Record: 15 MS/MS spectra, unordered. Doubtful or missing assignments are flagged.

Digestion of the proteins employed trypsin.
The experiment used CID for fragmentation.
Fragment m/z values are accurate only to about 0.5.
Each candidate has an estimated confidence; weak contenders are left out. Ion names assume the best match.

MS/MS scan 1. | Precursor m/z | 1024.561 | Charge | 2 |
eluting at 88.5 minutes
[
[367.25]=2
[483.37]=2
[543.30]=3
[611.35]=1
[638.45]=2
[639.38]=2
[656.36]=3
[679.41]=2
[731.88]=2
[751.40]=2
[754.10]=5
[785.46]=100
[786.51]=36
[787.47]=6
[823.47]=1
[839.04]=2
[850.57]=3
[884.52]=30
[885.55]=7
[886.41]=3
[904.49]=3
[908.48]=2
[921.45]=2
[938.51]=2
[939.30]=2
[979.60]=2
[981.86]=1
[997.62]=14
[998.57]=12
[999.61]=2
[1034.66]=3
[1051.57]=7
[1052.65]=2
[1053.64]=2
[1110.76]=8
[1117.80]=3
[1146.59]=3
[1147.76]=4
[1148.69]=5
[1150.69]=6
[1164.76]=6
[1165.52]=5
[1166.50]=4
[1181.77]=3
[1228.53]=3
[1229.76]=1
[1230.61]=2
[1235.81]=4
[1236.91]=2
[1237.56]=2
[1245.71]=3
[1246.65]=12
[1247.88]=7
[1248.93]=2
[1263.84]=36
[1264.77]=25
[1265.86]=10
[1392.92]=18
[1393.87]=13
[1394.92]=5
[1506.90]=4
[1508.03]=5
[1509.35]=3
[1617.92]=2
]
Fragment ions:
| m/z | ion |
|---|---|
| 785.46 | y7 |
| 884.52 | y8 +V |
| 997.62 | y9 +L |
| 1110.76 | y10 +I |
| 1181.77 | y11 +A |
| 1392.92 | y13 +PN |
| 656.36 | b6 |
| 938.51 | b9 +PNA |
| 1051.57 | b10 +I |
| 1263.84 | b12 +LV |
| 543.30 | y5-NH3 |
| 979.60 | y9-H2O |
| 639.38 | b6-NH3 |
| 850.57 | b8-NH3 |
| 921.45 | b9-NH3 |
| 1034.66 | b10-NH3 |
| 1146.59 | b11-H2O |
| 1147.76 | b11-NH3 |
| 1245.71 | b12-H2O |
| 1246.65 | b12-NH3 |
| 1235.81 | a12 |
| 786.51 | y7 isotope |
| 885.55 | y8 isotope |
| 1052.65 | b10 isotope |
| 1264.77 | b12 isotope |
| 1393.87 | y13 isotope |
Call: IDEGIQPNAILVPQQGVTR
P(correct): 90%
Modified residues: none
Precursor neutral mass: 2047.107 Da

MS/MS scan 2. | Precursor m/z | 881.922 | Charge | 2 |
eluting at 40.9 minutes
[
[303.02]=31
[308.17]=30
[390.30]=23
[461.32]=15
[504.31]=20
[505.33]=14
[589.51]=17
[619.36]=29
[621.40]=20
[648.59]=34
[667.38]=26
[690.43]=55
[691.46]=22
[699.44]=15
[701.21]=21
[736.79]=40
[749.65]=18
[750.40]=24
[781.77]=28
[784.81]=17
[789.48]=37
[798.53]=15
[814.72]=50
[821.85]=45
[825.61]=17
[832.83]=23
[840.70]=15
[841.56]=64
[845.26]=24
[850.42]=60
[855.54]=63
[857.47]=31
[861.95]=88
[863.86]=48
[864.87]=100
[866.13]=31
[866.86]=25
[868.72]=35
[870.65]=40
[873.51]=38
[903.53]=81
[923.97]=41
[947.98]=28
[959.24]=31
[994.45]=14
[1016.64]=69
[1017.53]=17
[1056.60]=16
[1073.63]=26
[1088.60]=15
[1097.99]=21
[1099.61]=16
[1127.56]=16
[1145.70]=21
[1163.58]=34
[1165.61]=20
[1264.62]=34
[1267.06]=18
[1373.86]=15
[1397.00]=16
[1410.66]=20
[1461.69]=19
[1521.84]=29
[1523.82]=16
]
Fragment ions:
| m/z | ion |
|---|---|
| 390.30 | y4 |
| 504.31 | y5 +N |
| 619.36 | y6 +D |
| 690.43 | y7 +A |
| 789.48 | y8 +V |
| 903.53 | y9 +N |
| 1016.64 | y10 +L |
| 1163.58 | y11 +M[+15.9949] |
| 1264.62 | y12 +T |
| 1521.84 | y14 +EQ |
| 825.61 | y15 2+ +Q |
| 1073.63 | b9 |
| 1373.86 | b12 +ADN |
| 1145.70 | y11-H2O |
| 1056.60 | b9-NH3 |
| 1127.56 | b10-NH3 |
| 691.46 | y7 isotope |
| 1017.53 | y10 isotope |
Call: IQEQTM[+15.9949]LNVADNSGAR
P(correct): 99%
Modified residues: oxidation on M6
Precursor neutral mass: 1761.829 Da

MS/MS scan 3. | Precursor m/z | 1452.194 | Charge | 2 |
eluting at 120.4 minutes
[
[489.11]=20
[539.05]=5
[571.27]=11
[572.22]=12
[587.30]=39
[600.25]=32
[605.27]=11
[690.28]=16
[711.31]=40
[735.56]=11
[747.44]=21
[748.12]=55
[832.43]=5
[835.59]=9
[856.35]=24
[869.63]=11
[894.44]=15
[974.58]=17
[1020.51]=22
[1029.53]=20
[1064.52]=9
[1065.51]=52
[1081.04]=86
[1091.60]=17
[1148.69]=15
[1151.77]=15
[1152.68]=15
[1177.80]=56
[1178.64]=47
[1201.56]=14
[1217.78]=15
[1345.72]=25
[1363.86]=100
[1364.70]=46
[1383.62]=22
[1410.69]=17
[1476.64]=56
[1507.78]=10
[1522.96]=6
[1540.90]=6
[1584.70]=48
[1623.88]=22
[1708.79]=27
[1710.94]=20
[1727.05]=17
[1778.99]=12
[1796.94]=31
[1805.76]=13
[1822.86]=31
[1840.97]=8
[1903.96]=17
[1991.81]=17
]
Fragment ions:
| m/z | ion |
|---|---|
| 489.11 | y4 |
| 747.44 | y6 +EE |
| 894.44 | y7 +F |
| 1064.52 | y9 +GL |
| 1177.80 | y10 +L |
| 1363.86 | y12 +GE |
| 1476.64 | y13 +I |
| 1623.88 | y14 +F |
| 1201.56 | y21 2+ |
| 1540.90 | b13 |
| 1727.05 | b15 +GE |
| 1345.72 | y12-H2O |
| 1778.99 | y16-NH3 |
| 572.22 | b5-H2O |
| 735.56 | b6-H2O |
| 1091.60 | b9-NH3 |
| 1148.69 | b10-NH3 |
| 1410.69 | b12-NH3 |
| 1522.96 | b13-H2O |
| 1708.79 | b15-H2O |
| 1822.86 | b16-NH3 |
| 1178.64 | y10 isotope |
| 1364.70 | y12 isotope |
Call: EM[+15.9949]ILSYLNQGDFIGELGLFEEGQER
P(correct): 90%
Modified residues: oxidation on M2
Precursor neutral mass: 2902.373 Da

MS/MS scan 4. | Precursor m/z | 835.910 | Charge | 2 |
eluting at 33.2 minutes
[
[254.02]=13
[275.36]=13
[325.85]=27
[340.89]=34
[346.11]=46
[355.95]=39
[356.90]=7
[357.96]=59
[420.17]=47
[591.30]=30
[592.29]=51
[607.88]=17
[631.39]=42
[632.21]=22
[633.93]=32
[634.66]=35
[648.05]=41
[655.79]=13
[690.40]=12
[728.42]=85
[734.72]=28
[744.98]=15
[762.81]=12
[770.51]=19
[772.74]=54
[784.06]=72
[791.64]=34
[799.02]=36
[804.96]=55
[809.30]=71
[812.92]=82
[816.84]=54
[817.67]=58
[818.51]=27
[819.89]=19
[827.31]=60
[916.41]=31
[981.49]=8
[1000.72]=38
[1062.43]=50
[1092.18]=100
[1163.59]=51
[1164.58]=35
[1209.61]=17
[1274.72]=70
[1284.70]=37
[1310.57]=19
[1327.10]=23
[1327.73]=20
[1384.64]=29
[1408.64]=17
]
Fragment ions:
| m/z | ion |
|---|---|
| 690.40 | y6 |
| 1062.43 | y9 +EDK |
| 1163.59 | y10 +T |
| 728.42 | y12 2+ +EY |
| 981.49 | b8 |
| 1209.61 | b10 +EV |
| 1310.57 | b11 +T |
| 655.79 | b11 2+ |
| 762.81 | b13 2+ +LT |
| 591.30 | b5-H2O |
| 592.29 | b5-NH3 |
| 827.31 | parent-H2O 2+ |
| 1164.58 | y10 isotope |
Call: SQEYTEDKEVTLTK
P(correct): 99%
Modified residues: none
Precursor neutral mass: 1669.805 Da

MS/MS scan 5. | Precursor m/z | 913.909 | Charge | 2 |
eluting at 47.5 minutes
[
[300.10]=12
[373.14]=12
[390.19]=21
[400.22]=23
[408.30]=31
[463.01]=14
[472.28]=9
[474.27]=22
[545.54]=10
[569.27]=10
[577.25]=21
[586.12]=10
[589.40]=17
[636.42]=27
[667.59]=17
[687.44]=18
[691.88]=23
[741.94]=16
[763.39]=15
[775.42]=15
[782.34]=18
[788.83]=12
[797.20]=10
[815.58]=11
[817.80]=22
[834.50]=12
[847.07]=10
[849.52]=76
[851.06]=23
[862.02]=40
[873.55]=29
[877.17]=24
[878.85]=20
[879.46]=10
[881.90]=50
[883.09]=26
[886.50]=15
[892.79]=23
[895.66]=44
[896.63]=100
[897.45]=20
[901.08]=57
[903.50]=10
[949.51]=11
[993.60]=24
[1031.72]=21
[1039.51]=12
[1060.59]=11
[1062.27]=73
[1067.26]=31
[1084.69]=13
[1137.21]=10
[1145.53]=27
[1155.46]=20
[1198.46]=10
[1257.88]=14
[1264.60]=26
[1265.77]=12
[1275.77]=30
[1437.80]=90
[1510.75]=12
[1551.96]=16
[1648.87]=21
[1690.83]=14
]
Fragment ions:
| m/z | ion |
|---|---|
| 545.54 | y5 |
| 1031.72 | y9 |
| 1145.53 | y10 +N |
| 1437.80 | y12 +YE |
| 390.19 | b3 +M[+15.9949]EI |
| 1039.51 | b8 |
| 1264.60 | b10-H2O |
| 1265.77 | b10-H2O isotope |
Call: M[+15.9949]EIYENENDQVDAIK
P(correct): 90%
Modified residues: oxidation on M1
Precursor neutral mass: 1825.803 Da

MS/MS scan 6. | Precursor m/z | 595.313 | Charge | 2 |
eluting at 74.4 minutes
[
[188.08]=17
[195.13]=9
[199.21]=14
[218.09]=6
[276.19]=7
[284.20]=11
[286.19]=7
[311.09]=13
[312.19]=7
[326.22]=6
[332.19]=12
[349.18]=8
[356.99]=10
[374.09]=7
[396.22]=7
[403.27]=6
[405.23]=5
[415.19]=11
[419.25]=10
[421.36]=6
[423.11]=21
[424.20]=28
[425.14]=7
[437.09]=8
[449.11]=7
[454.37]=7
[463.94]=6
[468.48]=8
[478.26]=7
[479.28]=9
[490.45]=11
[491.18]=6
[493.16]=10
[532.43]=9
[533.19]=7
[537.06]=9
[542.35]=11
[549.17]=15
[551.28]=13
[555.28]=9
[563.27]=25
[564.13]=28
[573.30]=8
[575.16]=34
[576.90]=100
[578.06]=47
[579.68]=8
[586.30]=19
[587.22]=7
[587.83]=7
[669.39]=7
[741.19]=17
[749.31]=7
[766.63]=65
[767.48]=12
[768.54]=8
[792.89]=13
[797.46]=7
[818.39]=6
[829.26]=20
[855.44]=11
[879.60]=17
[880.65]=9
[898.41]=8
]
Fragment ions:
| m/z | ion |
|---|---|
| 490.45 | y4 |
| 766.63 | y6 +YI |
| 879.60 | y7 +L |
| 311.09 | b2 +M[+15.9949]Y |
| 424.20 | b3 +L |
| 829.26 | b6 +YIE |
| 396.22 | a3 |
| 425.14 | b3 isotope |
| 767.48 | y6 isotope |
| 880.65 | y7 isotope |
Call: M[+15.9949]YLYIETLK
P(correct): 98%
Modified residues: oxidation on M1
Precursor neutral mass: 1188.611 Da

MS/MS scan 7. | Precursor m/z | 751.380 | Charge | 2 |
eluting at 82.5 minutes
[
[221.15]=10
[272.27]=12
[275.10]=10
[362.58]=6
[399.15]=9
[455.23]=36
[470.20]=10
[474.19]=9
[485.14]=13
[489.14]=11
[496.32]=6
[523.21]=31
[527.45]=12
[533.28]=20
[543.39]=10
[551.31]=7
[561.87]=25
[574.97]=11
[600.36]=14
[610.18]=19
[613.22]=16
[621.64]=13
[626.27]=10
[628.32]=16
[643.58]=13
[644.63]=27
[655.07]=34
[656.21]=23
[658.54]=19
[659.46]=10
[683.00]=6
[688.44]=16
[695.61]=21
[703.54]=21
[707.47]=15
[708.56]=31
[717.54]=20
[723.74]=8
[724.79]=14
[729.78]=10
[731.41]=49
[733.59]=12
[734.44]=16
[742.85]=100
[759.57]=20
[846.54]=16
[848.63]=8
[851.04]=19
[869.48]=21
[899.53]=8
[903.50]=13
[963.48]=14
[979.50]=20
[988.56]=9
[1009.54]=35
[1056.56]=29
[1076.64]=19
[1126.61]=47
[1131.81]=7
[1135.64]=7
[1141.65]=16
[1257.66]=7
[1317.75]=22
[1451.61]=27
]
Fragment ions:
| m/z | ion |
|---|---|
| 533.28 | y5 |
| 759.57 | y7 +LL |
| 846.54 | y8 +S |
| 1009.54 | y9 +Y |
| 613.22 | y11 2+ +TD |
| 1141.65 | b10 |
| 496.32 | y9-H2O 2+ |
| 628.32 | a5 or y6-H2O |
| 742.85 | parent-H2O 2+ |
Call: LYTDYSLLTADAR
P(correct): 60%
Runners-up: IYTDYSLLTADAR (prob. 35%)
The I/L forms fit the peaks equally well.
Precursor neutral mass: 1500.745 Da

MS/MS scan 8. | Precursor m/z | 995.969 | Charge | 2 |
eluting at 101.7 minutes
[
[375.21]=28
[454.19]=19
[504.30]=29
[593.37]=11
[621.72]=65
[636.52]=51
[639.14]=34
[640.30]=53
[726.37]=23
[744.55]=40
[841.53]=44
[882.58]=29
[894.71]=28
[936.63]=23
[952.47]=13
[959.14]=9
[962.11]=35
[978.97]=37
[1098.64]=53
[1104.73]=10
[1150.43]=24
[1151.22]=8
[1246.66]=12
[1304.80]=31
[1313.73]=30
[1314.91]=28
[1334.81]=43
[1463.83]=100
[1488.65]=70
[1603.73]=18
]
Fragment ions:
| m/z | ion |
|---|---|
| 375.21 | y3 +LSR |
| 504.30 | y4 +E |
| 1334.81 | y11 |
| 1463.83 | y12 +E |
| 841.53 | b8 |
| 1098.64 | b10 +EQ |
| 1246.66 | y10-NH3 |
| 936.63 | y16-H2O 2+ |
| 952.47 | b9-H2O |
Call: TDDPVEAIEQM[+15.9949]EIELSR
P(correct): 90%
Modified residues: oxidation on M11
Precursor neutral mass: 1989.923 Da

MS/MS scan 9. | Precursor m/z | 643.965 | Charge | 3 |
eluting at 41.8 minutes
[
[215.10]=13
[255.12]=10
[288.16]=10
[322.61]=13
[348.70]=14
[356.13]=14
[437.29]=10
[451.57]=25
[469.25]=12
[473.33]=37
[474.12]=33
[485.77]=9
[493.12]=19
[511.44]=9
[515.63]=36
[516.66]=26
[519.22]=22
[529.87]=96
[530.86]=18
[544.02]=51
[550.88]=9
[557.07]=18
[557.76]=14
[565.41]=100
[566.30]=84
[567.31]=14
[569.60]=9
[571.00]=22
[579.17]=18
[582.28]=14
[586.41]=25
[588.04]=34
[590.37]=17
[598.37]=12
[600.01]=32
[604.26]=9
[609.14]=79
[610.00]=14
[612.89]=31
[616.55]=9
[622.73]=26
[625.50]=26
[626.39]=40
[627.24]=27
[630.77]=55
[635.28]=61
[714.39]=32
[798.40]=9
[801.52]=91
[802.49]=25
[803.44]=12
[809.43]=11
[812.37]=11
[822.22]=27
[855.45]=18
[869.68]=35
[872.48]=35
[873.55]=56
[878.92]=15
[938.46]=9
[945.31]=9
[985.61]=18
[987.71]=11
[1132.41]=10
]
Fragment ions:
| m/z | ion |
|---|---|
| 288.16 | y2 +IR |
| 714.39 | y6 |
| 801.52 | y7 +S |
| 872.48 | y8 +A |
| 985.61 | y9 +I |
| 1132.41 | y10 +M[+15.9949] |
| 598.37 | b6 |
| 798.40 | b8 +AE |
| 945.31 | b9 +M[+15.9949] |
| 473.33 | b9 2+ |
| 529.87 | b10 2+ +I |
| 565.41 | b11 2+ +A |
| 609.14 | b12 2+ +S |
| 822.22 | b16 2+ |
| 855.45 | y8-NH3 |
| 600.01 | b12-H2O 2+ |
| 802.49 | y7 isotope |
Call: M[+15.9949]HGGAQAEM[+15.9949]IASAPEEIR
P(correct): 90%
Modified residues: oxidation on M1 and oxidation on M9
Precursor neutral mass: 1928.873 Da

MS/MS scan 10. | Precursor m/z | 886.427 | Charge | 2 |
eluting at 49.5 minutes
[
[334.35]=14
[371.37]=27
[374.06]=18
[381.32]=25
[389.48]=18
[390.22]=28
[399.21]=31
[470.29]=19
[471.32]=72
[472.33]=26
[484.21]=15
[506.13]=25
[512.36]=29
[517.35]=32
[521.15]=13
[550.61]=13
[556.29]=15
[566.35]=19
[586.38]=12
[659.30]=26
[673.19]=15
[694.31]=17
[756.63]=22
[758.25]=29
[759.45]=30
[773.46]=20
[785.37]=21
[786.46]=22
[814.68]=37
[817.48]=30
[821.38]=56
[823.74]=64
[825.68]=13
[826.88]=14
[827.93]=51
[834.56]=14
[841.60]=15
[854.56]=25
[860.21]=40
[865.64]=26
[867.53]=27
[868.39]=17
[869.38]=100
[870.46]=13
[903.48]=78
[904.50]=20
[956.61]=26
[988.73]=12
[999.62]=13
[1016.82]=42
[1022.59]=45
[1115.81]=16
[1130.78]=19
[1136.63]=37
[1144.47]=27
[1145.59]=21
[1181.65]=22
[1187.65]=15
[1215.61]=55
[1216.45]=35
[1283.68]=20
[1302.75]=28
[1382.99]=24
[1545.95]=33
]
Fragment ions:
| m/z | ion |
|---|---|
| 374.06 | y3 +QAR |
| 471.32 | y4 +P |
| 586.38 | y5 +D |
| 903.48 | y8 +SDD |
| 1016.82 | y9 +L |
| 1144.47 | y10 +Q |
| 1215.61 | y11 +A |
| 756.63 | b7 |
| 869.38 | b8 +L |
| 956.61 | b9 +S |
| 1283.68 | b12-H2O |
| 472.33 | y4 isotope |
| 870.46 | b8 isotope |
| 904.50 | y8 isotope |
| 1145.59 | y10 isotope |
| 1216.45 | y11 isotope |
Call: VQTEVAQLSDDDPQAR
P(correct): 99%
Modified residues: none
Precursor neutral mass: 1770.839 Da

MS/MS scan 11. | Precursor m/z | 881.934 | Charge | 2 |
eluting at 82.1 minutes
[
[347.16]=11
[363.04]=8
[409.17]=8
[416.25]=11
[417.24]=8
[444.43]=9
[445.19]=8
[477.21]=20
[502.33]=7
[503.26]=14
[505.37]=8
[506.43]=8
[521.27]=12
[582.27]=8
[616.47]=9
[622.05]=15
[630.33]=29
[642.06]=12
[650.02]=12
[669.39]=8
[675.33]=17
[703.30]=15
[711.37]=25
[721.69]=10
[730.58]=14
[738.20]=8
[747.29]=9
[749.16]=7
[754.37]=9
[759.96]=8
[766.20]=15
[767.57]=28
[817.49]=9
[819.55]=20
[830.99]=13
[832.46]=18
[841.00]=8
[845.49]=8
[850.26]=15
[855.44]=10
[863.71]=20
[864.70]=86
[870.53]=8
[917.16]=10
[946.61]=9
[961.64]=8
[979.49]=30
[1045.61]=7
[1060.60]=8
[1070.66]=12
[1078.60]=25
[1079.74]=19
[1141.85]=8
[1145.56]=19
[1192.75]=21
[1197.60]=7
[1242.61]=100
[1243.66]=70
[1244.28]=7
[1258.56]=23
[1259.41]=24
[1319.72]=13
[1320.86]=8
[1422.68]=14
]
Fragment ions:
| m/z | ion |
|---|---|
| 416.25 | y3 +QIR |
| 616.47 | y5 +AE |
| 703.30 | y6 +S |
| 832.46 | y7 +E |
| 979.49 | y8 +M[+15.9949] |
| 1078.60 | y9 +V |
| 1319.72 | y11 +QI |
| 444.43 | b5 |
| 1060.60 | b10 |
| 961.64 | y8-H2O |
| 767.57 | b8-NH3 |
| 1079.74 | y9 isotope |
| 1320.86 | y11 isotope |
Call: DGIGTQIVM[+15.9949]ESAEQIR
P(correct): 90%
Modified residues: oxidation on M9
Precursor neutral mass: 1761.853 Da

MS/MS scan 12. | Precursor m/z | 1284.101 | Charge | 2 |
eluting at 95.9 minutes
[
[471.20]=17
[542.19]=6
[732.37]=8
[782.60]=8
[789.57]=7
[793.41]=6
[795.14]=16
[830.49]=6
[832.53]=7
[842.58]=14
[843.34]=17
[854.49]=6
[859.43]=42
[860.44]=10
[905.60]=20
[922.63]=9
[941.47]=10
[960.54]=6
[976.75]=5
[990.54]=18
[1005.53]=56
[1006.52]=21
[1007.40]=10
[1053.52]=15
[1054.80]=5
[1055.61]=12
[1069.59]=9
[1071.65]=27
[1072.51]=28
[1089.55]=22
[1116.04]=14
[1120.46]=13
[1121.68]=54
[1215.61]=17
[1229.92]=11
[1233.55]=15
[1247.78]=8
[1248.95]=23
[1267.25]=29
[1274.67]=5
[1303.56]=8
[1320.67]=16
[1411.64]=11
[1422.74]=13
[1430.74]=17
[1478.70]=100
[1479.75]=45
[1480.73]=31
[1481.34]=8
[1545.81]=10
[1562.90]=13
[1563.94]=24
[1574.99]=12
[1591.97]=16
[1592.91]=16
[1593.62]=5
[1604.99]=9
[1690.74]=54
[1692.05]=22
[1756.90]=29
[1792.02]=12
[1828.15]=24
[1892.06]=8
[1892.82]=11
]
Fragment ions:
| m/z | ion |
|---|---|
| 793.41 | y6 |
| 1005.53 | y8 +PD |
| 1120.46 | y9 +D |
| 1233.55 | y10 +L |
| 1320.67 | y11 +S |
| 1478.70 | y13 +GT |
| 1591.97 | y14 +I |
| 1690.74 | y15 +V |
| 1248.95 | y23 2+ |
| 976.75 | b10 |
| 1089.55 | b11 +I |
| 1247.78 | b13 +GT |
| 1562.90 | b16 +SLD |
| 1215.61 | y10-H2O |
| 1303.56 | y11-NH3 |
| 859.43 | b9-H2O |
| 1071.65 | b11-H2O |
| 1072.51 | b11-NH3 |
| 1430.74 | b15-NH3 |
| 1545.81 | b16-NH3 |
| 1756.90 | b18-H2O |
| 1006.52 | y8 isotope |
| 1479.75 | y13 isotope |
| 1592.91 | y14 isotope |
Call: AFASDNATVVIGTSLDPDM[+15.9949]NDELR
P(correct): 90%
Modified residues: oxidation on M19
Precursor neutral mass: 2566.187 Da

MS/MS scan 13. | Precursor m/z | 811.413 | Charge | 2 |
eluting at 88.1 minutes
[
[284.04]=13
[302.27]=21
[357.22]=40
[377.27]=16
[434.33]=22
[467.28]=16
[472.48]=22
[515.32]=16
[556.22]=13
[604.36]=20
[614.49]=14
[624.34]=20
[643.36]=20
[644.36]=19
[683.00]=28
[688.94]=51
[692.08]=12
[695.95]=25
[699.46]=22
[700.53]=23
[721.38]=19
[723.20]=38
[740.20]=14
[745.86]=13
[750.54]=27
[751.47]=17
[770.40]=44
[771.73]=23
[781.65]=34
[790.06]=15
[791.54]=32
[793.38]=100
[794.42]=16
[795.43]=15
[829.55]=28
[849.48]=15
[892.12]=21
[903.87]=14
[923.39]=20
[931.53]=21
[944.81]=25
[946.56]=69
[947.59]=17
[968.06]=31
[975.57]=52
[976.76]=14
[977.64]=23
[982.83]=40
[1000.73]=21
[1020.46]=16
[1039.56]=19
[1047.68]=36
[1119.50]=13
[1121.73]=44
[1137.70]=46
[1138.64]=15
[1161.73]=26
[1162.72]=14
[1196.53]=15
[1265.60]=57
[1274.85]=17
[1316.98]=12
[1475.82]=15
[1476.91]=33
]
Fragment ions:
| m/z | ion |
|---|---|
| 357.22 | y3 +PLK |
| 699.46 | y6 +DVQ |
| 975.57 | y8 +M[+15.9949]E |
| 1161.73 | y10 +DA |
| 1274.85 | y11 +L |
| 923.39 | b8 |
| 1137.70 | b10 +DV |
| 1265.60 | b11 +Q |
| 1475.82 | b13 +PL |
| 467.28 | y4-H2O |
| 1020.46 | b9-H2O |
| 1119.50 | b10-H2O |
| 976.76 | y8 isotope |
| 1138.64 | b10 isotope |
| 1162.72 | y10 isotope |
Call: SIFLDAM[+15.9949]EDVQPLK
P(correct): 99%
Modified residues: oxidation on M7
Precursor neutral mass: 1620.811 Da

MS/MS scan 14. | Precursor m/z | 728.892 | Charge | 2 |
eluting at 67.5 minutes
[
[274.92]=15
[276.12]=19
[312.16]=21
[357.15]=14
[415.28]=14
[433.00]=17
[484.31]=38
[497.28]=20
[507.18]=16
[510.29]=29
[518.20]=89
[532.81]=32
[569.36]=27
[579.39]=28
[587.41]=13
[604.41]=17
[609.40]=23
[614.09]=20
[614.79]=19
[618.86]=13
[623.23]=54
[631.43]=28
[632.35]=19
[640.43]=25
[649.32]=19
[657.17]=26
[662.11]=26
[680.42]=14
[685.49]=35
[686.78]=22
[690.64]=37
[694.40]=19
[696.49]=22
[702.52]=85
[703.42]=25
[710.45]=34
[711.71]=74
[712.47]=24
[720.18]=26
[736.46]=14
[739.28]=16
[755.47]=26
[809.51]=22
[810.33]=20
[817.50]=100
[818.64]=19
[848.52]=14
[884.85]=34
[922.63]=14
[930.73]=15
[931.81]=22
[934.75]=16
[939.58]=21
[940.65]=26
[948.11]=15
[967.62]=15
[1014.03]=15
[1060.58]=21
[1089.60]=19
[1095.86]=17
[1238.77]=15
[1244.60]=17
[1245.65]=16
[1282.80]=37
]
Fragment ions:
| m/z | ion |
|---|---|
| 276.12 | y2 +TR |
| 518.20 | y4 +NQ |
| 631.43 | y5 +L |
| 702.52 | y6 +A |
| 817.50 | y7 +D |
| 587.41 | y10 2+ +NEL |
| 1244.60 | y11 +A |
| 623.23 | y11 2+ |
| 640.43 | b6 |
| 755.47 | b7 +D |
| 939.58 | b9 +AL |
| 1282.80 | b12 +NQT |
| 510.29 | b5-NH3 |
| 809.51 | b8-NH3 |
| 922.63 | b9-NH3 |
| 720.18 | parent-H2O 2+ |
| 703.42 | y6 isotope |
| 818.64 | y7 isotope |
| 1245.65 | y11 isotope |
Call: VLANELDALNQTR
P(correct): 99%
Modified residues: none
Precursor neutral mass: 1455.769 Da

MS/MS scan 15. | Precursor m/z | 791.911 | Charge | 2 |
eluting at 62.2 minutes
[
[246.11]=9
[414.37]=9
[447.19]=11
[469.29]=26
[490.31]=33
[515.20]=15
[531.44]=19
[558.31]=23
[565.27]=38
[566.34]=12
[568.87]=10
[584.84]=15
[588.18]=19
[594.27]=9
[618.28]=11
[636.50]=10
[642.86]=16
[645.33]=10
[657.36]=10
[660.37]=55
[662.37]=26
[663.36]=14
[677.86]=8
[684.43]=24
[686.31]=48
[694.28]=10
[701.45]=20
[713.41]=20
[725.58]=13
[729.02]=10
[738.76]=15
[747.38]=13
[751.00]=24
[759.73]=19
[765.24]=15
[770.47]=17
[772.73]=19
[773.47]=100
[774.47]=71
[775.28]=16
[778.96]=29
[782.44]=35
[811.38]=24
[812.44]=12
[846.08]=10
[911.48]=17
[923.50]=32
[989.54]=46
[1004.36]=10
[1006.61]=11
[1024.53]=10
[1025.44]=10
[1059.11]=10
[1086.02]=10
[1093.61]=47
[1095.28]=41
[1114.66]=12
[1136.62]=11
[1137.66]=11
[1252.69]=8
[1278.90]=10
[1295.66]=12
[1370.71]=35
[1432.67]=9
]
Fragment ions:
| m/z | ion |
|---|---|
| 490.31 | y5 |
| 660.37 | y7 +GL |
| 773.47 | y8 +L |
| 989.54 | y10 +SE |
| 1136.62 | y11 +M[+15.9949] |
| 568.87 | y11 2+ |
| 1370.71 | y13 +YA |
| 686.31 | y13 2+ |
| 447.19 | b4 |
| 594.27 | b5 +M[+15.9949] |
| 923.50 | b8 +SEL |
| 1093.61 | b10 +GL |
Call: IVYAM[+15.9949]SELGLNASAK
P(correct): 99%
Modified residues: oxidation on M5
Precursor neutral mass: 1581.807 Da